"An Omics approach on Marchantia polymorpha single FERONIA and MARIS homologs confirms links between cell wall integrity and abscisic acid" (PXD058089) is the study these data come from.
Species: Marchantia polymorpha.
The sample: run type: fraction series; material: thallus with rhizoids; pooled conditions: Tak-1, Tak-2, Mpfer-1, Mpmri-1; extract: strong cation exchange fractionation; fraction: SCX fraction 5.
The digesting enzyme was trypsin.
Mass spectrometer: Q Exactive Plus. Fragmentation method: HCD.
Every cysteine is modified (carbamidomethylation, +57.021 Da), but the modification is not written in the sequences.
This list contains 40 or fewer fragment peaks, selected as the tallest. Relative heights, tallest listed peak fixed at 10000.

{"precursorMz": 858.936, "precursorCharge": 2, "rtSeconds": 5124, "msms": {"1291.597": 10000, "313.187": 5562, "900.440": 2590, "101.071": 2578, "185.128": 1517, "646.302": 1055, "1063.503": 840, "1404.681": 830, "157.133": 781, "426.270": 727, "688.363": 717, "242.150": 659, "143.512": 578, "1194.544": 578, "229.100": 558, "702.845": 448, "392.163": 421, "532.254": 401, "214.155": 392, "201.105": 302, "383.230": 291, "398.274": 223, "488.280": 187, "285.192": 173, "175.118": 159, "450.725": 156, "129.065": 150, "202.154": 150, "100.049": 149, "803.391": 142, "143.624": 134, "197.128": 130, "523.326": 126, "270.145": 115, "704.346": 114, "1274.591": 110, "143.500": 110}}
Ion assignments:
  175.118 y1 +R
  488.280 y4 +ELA
  688.363 y6 +AE
  803.391 y7 +D
  900.440 y8 +P
  450.725 y8++
  1063.503 y9 +Y
  532.254 y9++
  1194.544 y10 +M
  1291.597 y11 +P
  646.302 y11++
  1404.681 y12 +L
  702.845 y12++
  185.128 b2 +AL
  313.187 b3 +Q
  426.270 b4 +L
  523.326 b5 +P
  157.133 a2
  285.192 a3
  398.274 a4
  201.105 internal PM-CO
  214.155 internal LQ-CO
  229.100 internal PM
  242.150 internal LQ
  392.163 internal PMY
  101.071 immonium Q
Best hit: ALQLPMYPDAEELAR (99%)
Modifications: none; Formula: C76H121N19O24S; Calculated monoisotopic mass: 1715.8553 Da; Bonds covered: 10 of 14; Protein: Phospho-2-dehydro-3-deoxyheptonate aldolase (AXG93_4346s1040, A0A176WRX1); Protein's organism: Marchantia polymorpha